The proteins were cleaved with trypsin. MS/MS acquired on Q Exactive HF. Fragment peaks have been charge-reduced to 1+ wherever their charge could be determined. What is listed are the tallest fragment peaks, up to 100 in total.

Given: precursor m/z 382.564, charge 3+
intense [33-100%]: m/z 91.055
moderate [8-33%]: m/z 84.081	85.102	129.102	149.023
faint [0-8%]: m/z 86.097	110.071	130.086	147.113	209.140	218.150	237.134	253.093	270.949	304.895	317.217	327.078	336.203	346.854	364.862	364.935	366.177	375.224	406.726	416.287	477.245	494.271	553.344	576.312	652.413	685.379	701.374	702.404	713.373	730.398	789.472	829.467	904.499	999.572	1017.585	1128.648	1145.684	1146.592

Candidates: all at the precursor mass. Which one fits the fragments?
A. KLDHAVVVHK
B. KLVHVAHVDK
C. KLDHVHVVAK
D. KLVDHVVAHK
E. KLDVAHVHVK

Answer: C
b and y ions matched to peaks: 7 for A, 4 for B, 13 for C, 5 for D and 5 for E.

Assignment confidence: high
What each peak is: imm(K-17) at 84.08; imm(L/I) at 86.10; imm(H) at 110.07; y1-18 at 129.10; y1-17 at 130.09; y1 at 147.11; y2 at 218.15; y3 at 317.22; internal VHV at 336.20; internal LDH at 366.18; b7-17^2+ at 406.73; y4 at 416.29; b4-17 at 477.25; b4 at 494.27; y5 at 553.34; b5-17 at 576.31; y6 at 652.41; a6 at 702.40; b6-17 at 713.37; b6 at 730.40; y7 at 789.47; b7 at 829.47; y8 at 904.50; b9 at 999.57; y9 at 1017.59; p at 1145.68